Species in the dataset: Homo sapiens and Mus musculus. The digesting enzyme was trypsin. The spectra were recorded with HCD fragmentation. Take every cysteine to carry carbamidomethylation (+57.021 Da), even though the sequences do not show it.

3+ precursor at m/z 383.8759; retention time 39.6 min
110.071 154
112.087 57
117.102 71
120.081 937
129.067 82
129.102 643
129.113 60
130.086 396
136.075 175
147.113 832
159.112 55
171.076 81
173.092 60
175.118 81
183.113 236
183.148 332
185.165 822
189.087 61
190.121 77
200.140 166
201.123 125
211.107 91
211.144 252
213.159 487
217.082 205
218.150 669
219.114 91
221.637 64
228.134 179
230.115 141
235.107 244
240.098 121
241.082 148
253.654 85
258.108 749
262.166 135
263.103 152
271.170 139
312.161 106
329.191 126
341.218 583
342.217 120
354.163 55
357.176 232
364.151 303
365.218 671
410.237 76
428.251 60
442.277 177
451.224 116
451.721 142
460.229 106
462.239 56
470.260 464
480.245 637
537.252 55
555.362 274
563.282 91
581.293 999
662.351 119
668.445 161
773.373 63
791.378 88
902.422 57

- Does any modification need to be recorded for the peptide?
  No, none to report.

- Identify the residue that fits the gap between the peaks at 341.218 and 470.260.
  The peaks are 129.042 apart, matching glutamate (E) with residue mass 129.043.

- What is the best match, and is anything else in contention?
  LVQEVTDFAK
Confidence: 99%

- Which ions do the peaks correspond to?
  120.08 = imm(F) | 129.10 = y1-H2O | 130.09 = y1-NH3 | 147.11 = y1 | 183.11 = y3^2 | 185.17 = a2 | 189.09 = int TD-CO | 200.14 = y2-H2O | 201.12 = y2-NH3 | 213.16 = b2 | 217.08 = int TD | 218.15 = y2 | 219.11 = int FA | 228.13 = int VQ | 230.12 = int QE-CO | 235.11 = int DF-CO | 240.10 = int QE-H2O | 258.11 = int QE | 263.10 = int DF | 341.22 = b3 | 357.18 = int VQE | 364.15 = int TDF | 365.22 = y3 | 460.23 = y8-H2O^2 | 462.24 = y4-H2O | 470.26 = b4 | 480.25 = y4 | 563.28 = y5-H2O | 581.29 = y5 | 662.35 = y6-H2O

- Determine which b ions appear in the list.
  b2, b3 and b4.